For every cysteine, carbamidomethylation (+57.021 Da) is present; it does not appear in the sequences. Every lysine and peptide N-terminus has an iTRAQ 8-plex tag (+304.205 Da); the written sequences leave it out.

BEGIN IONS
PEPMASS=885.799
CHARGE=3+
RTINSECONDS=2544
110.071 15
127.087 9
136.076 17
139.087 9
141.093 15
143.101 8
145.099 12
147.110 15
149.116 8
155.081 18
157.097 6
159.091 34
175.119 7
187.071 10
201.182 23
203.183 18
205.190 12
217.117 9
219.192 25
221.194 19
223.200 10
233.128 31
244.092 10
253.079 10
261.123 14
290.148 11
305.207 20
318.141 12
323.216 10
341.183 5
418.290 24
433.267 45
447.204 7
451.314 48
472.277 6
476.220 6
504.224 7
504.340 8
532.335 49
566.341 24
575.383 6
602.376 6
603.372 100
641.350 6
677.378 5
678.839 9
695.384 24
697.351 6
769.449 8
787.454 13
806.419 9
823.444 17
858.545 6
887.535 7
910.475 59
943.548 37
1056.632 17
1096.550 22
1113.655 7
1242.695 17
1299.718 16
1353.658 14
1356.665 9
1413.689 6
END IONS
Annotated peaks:
451.31	y_1
566.34	y_2
695.38	y_3
823.44	y_4
910.48	y_5
1096.55	y_6
1356.67	y_8
678.84	y_8++
1413.69	y_9
433.27	b_1
532.34	b_2
603.37	b_3
787.45	b_5
943.55	b_7
1056.63	b_8
1113.66	b_9
1242.70	b_10
1299.72	b_11
677.38	y_3-H2O
806.42	y_4-NH3
769.45	b_5-H2O
504.34	a_2
575.38	a_3
127.09	internal GP-CO
155.08	internal GP
157.10	internal VG
187.07	internal GE
233.13	internal PY-CO
244.09	internal GEG
261.12	internal PY
318.14	internal GPY
341.18	internal PSVG
447.20	internal PYW
504.22	internal GPYW
136.08	Imm-Y
159.09	Imm-W
Leading candidate: QVAPSVGLGEGPYWSQEDK, firm
PTMs: only the fixed ones; Formula: C105[13C]14H183N29[15N]2O37; Intensity explained: 69%; Bond coverage: 15 of 18; From protein: Regucalcin (C7M84_013350, A0A423SWB6); Position in protein: 8-26; Organism: Penaeus vannamei; Order not fixed by the main ion series: P4-S5, V6-G7, P12-Y13

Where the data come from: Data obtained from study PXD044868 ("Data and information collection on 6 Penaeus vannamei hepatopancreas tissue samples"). The sample was prepared from Penaeus vannamei. Recorded for this sample: material: hepatopancreas; treatment: white spot syndrome virus infection; time: 12 h post infection. The peptides result from digestion with trypsin. Spectrometer: Q Exactive HF.